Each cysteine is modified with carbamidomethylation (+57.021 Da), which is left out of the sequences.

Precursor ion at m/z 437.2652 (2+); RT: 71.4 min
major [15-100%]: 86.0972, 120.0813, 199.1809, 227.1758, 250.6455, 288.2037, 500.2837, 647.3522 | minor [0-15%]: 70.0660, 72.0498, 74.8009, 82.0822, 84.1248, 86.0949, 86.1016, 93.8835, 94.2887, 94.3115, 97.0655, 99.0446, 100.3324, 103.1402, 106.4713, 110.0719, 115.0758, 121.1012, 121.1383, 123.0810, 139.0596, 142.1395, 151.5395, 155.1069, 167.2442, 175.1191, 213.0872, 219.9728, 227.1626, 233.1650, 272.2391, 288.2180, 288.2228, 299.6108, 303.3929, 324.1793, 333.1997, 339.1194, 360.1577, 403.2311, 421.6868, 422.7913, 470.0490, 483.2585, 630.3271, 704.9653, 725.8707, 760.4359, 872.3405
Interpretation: LLFPDIR (confidence 0.99)
Modifications: none
Formula: C42H68N10O10
Calculated monoisotopic mass: 872.5120 Da
Mass error: +4.4 ppm
Observed mass: 872.516 Da
Order taken from the database: none
Assigned peaks:
imm P: 70.07
imm L/I: 86.10
imm F: 120.08
y1+: 175.12
a2+: 199.18
int PD: 213.09
b2+: 227.18
y4++: 250.65
y2+: 288.20
y5++: 324.18
int FPD: 360.16
y3+: 403.23
y4-NH3+: 483.26
y4+: 500.28
y5-NH3+: 630.33
y5+: 647.35
y6+: 760.44

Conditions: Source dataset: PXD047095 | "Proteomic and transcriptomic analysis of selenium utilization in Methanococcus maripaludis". The origin of the sample is Methanococcus maripaludis. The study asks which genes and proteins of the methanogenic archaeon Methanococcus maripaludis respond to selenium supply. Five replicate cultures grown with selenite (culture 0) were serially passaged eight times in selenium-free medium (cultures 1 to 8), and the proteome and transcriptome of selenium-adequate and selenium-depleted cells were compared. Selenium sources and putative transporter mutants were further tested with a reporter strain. Cell pellets lysed in urea/thiourea, reduced with DTT, alkylated with iodoacetamide, trypsin digested, ZipTip C18 desalted; nanoLC on Acclaim PepMap C18 with label-free DDA on a Q Exactive HF via NanoMate. Recorded for this sample: strain: JJ (DSM 2067); genome: CP026606; material: cells; medium: McSe medium. Digestion: trypsin. Fragmentation mode: HCD.